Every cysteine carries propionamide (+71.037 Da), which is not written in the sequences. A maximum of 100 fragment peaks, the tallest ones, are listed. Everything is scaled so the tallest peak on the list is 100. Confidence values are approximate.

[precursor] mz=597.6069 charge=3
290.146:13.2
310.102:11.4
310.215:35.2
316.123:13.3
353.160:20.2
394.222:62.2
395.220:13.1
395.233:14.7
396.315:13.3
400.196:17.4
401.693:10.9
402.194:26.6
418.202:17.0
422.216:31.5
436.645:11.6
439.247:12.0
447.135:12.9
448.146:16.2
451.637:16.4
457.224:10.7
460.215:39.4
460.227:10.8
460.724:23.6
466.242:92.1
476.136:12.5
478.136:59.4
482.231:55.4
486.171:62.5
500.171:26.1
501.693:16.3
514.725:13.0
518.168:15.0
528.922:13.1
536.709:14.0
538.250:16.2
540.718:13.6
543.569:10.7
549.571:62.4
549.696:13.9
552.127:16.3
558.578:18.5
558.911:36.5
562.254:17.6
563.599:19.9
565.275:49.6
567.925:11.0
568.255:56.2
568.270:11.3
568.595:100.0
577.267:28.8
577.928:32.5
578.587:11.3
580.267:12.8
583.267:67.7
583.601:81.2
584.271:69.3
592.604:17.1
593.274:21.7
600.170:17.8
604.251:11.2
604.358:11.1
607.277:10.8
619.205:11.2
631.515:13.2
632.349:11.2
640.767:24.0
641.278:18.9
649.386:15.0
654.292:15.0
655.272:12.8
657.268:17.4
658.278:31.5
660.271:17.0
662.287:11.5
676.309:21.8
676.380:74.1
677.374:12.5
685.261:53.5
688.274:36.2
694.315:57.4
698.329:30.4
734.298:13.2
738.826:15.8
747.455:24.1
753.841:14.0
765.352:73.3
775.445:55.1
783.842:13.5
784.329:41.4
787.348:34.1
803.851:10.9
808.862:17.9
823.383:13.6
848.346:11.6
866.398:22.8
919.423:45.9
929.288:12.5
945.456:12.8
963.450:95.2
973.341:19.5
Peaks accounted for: none made
Ranking: unassigned
Observed mass: 1789.799 Da

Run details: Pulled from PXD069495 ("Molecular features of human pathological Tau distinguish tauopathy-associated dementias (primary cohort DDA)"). Sample: Homo sapiens. Sample details: material: cerebral cortex; clinical group: Alzheimer disease; extract: sarkosyl-insoluble fraction. The digesting enzyme was trypsin. Analysis was carried out on timsTOF Pro.